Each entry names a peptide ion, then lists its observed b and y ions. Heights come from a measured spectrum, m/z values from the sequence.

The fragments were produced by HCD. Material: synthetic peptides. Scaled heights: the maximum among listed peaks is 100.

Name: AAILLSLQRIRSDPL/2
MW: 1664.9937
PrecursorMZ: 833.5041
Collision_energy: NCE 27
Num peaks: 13
132.102 1 y1
229.155 2 y2
256.166 1 b3
369.250 1 b4
431.214 1 y4
482.334 1 b5
569.366 1 b6
587.315 1 y5
661.917 1 b12 2+
700.399 1 y6
719.430 100 b13 2+
767.957 1 b14 2+
856.500 1 y7

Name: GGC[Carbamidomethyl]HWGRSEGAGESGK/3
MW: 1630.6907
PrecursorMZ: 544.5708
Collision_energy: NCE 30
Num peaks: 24
115.050 2 b2
147.113 18 y1
204.134 15 y2
275.081 11 b3
291.166 29 y3
406.174 6 b7 2+
412.140 17 b4
477.230 6 y5
489.236 2 y10 2+
514.212 17 b9 2+
517.747 62 y11 2+
542.723 8 b10 2+
548.267 2 y6
578.241 13 b11 2+
598.219 13 b5
605.289 16 y7
606.752 15 b12 2+
610.786 100 y12 2+
671.273 42 b13 2+
679.316 65 y13 2+
714.789 16 b14 2+
743.300 18 b15 2+
759.331 9 y14 2+
821.364 6 y9

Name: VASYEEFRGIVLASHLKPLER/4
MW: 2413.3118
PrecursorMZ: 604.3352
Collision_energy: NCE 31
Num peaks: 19
171.113 17 b2
175.119 4 y1
258.145 3 b3
446.772 4 y7 2+
490.288 2 y8 2+
514.298 9 y4
579.349 4 y15 3+
582.348 2 y10 2+
622.363 7 y16 3+
631.883 2 y11 2+
642.393 7 y5
665.378 12 y17 3+
719.732 15 y18 3+
748.743 100 y19 3+
755.477 6 y6
772.422 54 y20 3+
892.536 1 y7
979.568 2 y8
1050.605 2 y9

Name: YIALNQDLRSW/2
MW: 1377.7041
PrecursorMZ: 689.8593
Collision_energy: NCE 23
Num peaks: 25
205.097 5 y1
277.155 52 b2
292.129 17 y2
348.192 49 b3
448.230 18 y3
459.725 5 y7 2+
461.276 12 b4
516.267 5 y8 2+
544.298 5 b9 2+
551.786 25 y9 2+
561.314 14 y4
575.319 5 b5
587.814 9 b10 2+
608.328 5 y10 2+
676.341 19 y5
703.377 4 b6
804.400 22 y6
818.404 5 b7
918.443 66 y7
931.488 4 b8
1031.527 35 y8
1087.589 14 b9
1102.564 100 y9
1174.621 5 b10
1215.648 2 y10